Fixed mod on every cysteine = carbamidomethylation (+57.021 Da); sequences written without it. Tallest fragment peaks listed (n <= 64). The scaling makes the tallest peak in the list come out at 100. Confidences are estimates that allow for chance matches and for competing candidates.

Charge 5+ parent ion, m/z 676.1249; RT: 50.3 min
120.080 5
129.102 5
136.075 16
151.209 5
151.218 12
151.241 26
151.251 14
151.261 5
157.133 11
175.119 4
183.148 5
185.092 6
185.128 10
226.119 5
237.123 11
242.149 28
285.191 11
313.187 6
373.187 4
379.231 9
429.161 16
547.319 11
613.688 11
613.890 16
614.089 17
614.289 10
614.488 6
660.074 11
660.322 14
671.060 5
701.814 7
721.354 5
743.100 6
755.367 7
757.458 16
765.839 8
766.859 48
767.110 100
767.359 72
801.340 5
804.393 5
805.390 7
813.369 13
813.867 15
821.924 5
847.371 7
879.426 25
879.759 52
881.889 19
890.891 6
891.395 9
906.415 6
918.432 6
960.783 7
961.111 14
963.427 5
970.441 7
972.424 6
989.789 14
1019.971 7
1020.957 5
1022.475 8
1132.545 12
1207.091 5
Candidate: LAGAPSEDPQFPKVQWPPRELCSACHNER
Assignment confidence: probable
Also possible: none close
PTMs: only the fixed ones; Chemical formula: C146H222N44O45S2; Monoisotopic mass: 3375.5877 Da; Explained intensity: 30%; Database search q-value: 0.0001; Precursor neutral mass: 3375.588 Da
Ions assigned: y21+++ isotope 879.759, b3+ 242.149, y21+++ 879.426, y13++ isotope 813.867, y24+++ 989.789, y23+++ isotope 961.111, y13++ 813.369, y18++ 1132.545, a4+ 285.191, a2+ 157.133, b2+ 185.128, y15++ 970.441, y18+++ 755.367, y16++ 1019.971, y23+++ 960.783, y14++ 906.415, b4+ 313.187, imm(F) 120.080, y19+++ 804.393, y1+ 175.119

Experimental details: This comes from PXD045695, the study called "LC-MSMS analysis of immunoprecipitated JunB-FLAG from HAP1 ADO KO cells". The sample was taken from Homo sapiens. The sample: strain: HAP1; material: cells; genotype: ADO knockout, transfected with JUNB-FLAG plasmid; health: chronic myelogenous leukemia derived cell line; treatment: non-targeting control siRNA; dose: 25 nM siRNA; medium: IMDM; extract: JUNB-FLAG immunoprecipitation (Flag-Trap), Arg-C digest. Spectra from Orbitrap Eclipse, fragmentation method HCD.